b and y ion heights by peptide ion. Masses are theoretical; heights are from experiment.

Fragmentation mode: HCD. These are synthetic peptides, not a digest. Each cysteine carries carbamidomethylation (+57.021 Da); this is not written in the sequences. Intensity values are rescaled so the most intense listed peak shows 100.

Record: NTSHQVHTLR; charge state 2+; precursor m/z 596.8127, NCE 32
175.119 <100%> = y1
216.098 <29%> = b2
288.203 <13%> = y2
389.251 <23%> = y3
440.189 <18%> = b4
445.751 <61%> = y7 2+
489.267 <48%> = y8 2+
526.310 <55%> = y4
539.791 <31%> = y9 2+
568.247 <23%> = b5
625.378 <47%> = y5
753.437 <94%> = y6
890.495 <48%> = y7
977.528 <38%> = y8

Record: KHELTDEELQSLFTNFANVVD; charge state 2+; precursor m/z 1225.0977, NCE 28
266.161 <2%> = b2
446.225 <3%> = y4
724.362 <8%> = b6
778.373 <3%> = y7
836.415 <4%> = b14 2+
853.405 <5%> = b7
879.421 <5%> = y8
893.436 <8%> = b15 2+
966.971 <17%> = b16 2+
982.448 <7%> = b8
1002.489 <24%> = b17 2+
1026.489 <4%> = y9
1059.510 <39%> = b18 2+
1095.532 <12%> = b9
1109.045 <100%> = b19 2+
1158.579 <44%> = b20 2+
1223.590 <15%> = b10
1423.706 <6%> = b12

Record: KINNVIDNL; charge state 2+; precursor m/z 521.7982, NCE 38
132.102 <31%> = y1
242.186 <6%> = b2
246.145 <14%> = y2
285.174 <3%> = b5 2+
356.229 <15%> = b3
361.172 <2%> = y3
456.251 <2%> = b8 2+
470.272 <53%> = b4
569.341 <100%> = b5
682.425 <20%> = b6
797.452 <31%> = b7
911.495 <6%> = b8

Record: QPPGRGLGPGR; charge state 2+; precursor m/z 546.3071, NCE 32
175.119 <100%> = y1
226.119 <17%> = b2
232.140 <47%> = y2
329.193 <11%> = y3
386.215 <41%> = y4
433.751 <94%> = y9 2+
482.278 <58%> = y10 2+
556.320 <54%> = y6
866.495 <18%> = y9
917.495 <56%> = b10

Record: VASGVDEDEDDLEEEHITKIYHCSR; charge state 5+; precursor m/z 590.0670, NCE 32
171.113 <44%> = b2
175.119 <30%> = y1
258.145 <20%> = b3
262.151 <8%> = y2
279.134 <5%> = y6 3+
280.124 <20%> = y4 2+
315.166 <50%> = b4
361.656 <17%> = y5 2+
414.235 <40%> = b5
418.198 <17%> = y6 2+
422.182 <21%> = y3
438.896 <15%> = y10 3+
481.910 <7%> = y11 3+
482.245 <26%> = y7 2+
524.924 <15%> = y12 3+
529.262 <41%> = b6
532.769 <30%> = y8 2+
559.241 <61%> = y4
567.939 <45%> = y13 3+
589.311 <93%> = y9 2+
605.633 <70%> = y14 3+
643.976 <62%> = y15 3+
657.840 <55%> = y10 2+
682.318 <100%> = y16 3+
722.304 <66%> = y5
725.332 <20%> = y17 3+
763.674 <17%> = y18 3+
773.331 <21%> = b8
786.883 <76%> = y12 2+
835.388 <41%> = y6
851.404 <100%> = y13 2+
907.946 <35%> = y14 2+
963.483 <14%> = y7
965.460 <23%> = y15 2+
1022.973 <24%> = y16 2+
1064.531 <35%> = y8
1145.008 <8%> = y18 2+
1177.615 <9%> = y9

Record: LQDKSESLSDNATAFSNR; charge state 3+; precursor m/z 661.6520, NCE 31
175.119 <18%> = y1
242.150 <21%> = b2
357.177 <6%> = b3
376.194 <21%> = y3
523.262 <68%> = y4
552.264 <8%> = b10 2+
594.299 <83%> = y5
609.286 <15%> = b11 2+
644.804 <23%> = b12 2+
695.347 <100%> = y6
701.346 <9%> = b6
766.384 <24%> = y7
788.378 <14%> = b7
871.403 <13%> = y16 2+
880.427 <17%> = y8
901.463 <21%> = b8
935.432 <10%> = y17 2+
995.454 <13%> = y9
1103.521 <13%> = b10

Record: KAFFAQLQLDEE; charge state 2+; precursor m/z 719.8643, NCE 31
148.060 <82%> = y1
200.139 <11%> = b2
277.103 <35%> = y2
347.208 <23%> = b3
392.130 <22%> = y3
403.732 <17%> = b7 2+
467.761 <8%> = b8 2+
494.276 <36%> = b4
505.214 <18%> = y4
524.303 <4%> = b9 2+
565.313 <50%> = b5
581.816 <2%> = b10 2+
633.273 <9%> = y5
693.372 <100%> = b6
746.357 <5%> = y6
806.456 <89%> = b7
934.515 <89%> = b8
1047.599 <34%> = b9
1162.625 <48%> = b10
1291.668 <8%> = b11

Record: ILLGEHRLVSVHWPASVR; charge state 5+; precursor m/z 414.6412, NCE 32
175.119 <16%> = y1
227.175 <39%> = b2
265.158 <14%> = y5 2+
274.187 <2%> = y2
340.259 <3%> = b3
361.219 <15%> = y3
426.727 <5%> = y7 2+
432.257 <18%> = y4
515.292 <3%> = y13 3+
516.322 <2%> = b9 2+
529.309 <100%> = y5
558.306 <2%> = y14 3+
559.838 <2%> = b10 2+
577.313 <14%> = y15 3+
615.008 <8%> = y16 3+
715.389 <20%> = y6
772.434 <1%> = y13 2+
852.448 <3%> = y7
1217.736 <1%> = b11

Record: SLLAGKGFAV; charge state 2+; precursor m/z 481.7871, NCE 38
118.086 <19%> = y1
189.123 <15%> = y2
201.123 <100%> = b2
261.158 <1%> = y5 2+
314.207 <10%> = b3
336.192 <1%> = y3
385.245 <2%> = b4
393.213 <1%> = y4
442.266 <1%> = b5
521.308 <17%> = y5
570.361 <1%> = b6
578.330 <29%> = y6
627.382 <4%> = b7
649.367 <33%> = y7
762.451 <10%> = y8
774.451 <1%> = b8
845.488 <1%> = b9

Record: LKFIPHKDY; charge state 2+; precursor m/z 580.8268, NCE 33
182.081 <9%> = y1
242.186 <27%> = b2
297.108 <3%> = y2
389.255 <26%> = b3
425.203 <27%> = y3
460.237 <3%> = y7 2+
490.290 <3%> = b8 2+
502.339 <6%> = b4
524.285 <12%> = y8 2+
562.262 <17%> = y4
659.315 <100%> = y5
736.450 <2%> = b6
772.399 <12%> = y6
919.467 <26%> = y7
1047.562 <2%> = y8